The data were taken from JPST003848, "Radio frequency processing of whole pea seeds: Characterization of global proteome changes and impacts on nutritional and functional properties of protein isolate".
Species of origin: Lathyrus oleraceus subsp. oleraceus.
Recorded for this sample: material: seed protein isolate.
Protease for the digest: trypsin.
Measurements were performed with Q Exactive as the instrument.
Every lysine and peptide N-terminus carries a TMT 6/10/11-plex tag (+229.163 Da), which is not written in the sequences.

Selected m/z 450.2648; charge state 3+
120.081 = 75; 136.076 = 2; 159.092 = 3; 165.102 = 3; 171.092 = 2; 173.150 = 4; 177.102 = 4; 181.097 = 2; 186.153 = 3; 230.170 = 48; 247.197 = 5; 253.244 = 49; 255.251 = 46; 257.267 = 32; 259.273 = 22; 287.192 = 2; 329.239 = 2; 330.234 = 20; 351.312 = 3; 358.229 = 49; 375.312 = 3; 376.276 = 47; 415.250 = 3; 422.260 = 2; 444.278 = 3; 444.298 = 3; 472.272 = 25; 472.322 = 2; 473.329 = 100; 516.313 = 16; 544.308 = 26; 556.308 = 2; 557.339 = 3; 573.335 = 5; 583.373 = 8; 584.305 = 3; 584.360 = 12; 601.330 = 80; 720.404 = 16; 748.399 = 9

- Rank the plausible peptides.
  {"QWGFQPK": "99%"}

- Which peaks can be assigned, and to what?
  120.081 (immonium F), 159.092 (immonium W), 230.170 (intact tag), 330.234 (a1), 358.229 (b1), 376.276 (y1), 473.329 (y2), 516.313 (a2), 544.308 (b2), 573.335 (a3), 583.373 (y3-H2O), 584.305 (b3-NH3), 584.360 (y3-NH3), 601.330 (b3), 720.404 (a4), 748.399 (b4)

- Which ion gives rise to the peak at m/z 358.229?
  The m/z 358.229 peak is b1, meaning the first residue (Q), charge 1+.

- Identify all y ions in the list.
  y1 and y2.

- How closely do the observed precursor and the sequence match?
  +1.5 ppm, based on a calculated m/z of 450.2641.